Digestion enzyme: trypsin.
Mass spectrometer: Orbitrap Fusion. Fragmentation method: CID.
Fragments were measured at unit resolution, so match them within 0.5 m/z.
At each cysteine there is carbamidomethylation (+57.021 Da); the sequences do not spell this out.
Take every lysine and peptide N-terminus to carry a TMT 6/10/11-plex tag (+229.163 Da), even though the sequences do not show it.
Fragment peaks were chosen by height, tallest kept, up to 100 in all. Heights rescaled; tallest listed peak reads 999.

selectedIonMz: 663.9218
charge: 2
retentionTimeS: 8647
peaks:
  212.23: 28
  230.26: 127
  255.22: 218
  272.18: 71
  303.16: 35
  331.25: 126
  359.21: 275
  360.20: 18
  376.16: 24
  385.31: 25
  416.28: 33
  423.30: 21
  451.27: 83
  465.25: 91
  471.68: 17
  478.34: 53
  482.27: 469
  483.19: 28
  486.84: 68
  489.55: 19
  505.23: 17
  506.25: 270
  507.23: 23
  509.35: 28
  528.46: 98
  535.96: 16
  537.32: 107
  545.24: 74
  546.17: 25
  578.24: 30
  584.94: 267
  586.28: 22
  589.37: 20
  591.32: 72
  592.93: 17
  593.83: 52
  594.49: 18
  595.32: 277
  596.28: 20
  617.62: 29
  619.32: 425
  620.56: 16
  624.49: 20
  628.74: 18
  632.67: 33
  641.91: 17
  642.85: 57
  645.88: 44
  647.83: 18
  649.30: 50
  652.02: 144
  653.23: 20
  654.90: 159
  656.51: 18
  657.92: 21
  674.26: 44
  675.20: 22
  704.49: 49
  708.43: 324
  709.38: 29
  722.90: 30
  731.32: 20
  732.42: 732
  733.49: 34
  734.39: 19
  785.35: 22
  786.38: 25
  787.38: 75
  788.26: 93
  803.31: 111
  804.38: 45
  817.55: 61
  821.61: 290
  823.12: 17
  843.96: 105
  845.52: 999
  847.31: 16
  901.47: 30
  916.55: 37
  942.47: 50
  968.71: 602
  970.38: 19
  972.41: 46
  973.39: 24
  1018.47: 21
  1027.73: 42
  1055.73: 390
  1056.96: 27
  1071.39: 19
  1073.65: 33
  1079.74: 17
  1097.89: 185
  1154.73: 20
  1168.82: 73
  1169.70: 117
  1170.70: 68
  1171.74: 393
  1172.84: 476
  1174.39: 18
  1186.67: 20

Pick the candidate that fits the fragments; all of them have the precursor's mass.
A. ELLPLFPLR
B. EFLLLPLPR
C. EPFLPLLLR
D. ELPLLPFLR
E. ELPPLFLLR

Option B, EFLLLPLPR.

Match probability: 0.99
Peak identities:
- 845.52: b5+
- 732.42: b4+
- 968.71: y8+
- 482.27: y4+
- 619.32: b3+
- 1055.73: b7+
- 708.43: y6+
- 821.61: y7+
- 595.32: y5+
- 359.21: b1+
- 506.25: b2+
- 255.22: y2-NH3+
- 654.90: p-H2O++
- 331.25: a1+
- 465.25: y4-NH3+
- 591.32: a3+
- 272.18: y2+
- 817.55: a5+
- 478.34: a2+
- 942.47: b6+
- 733.49: b4+ isotope
- 709.38: y6+ isotope
- 483.19: y4+ isotope
- 385.31: y3+
- 507.23: b2+ isotope
- 596.28: y5+ isotope
- 360.20: b1+ isotope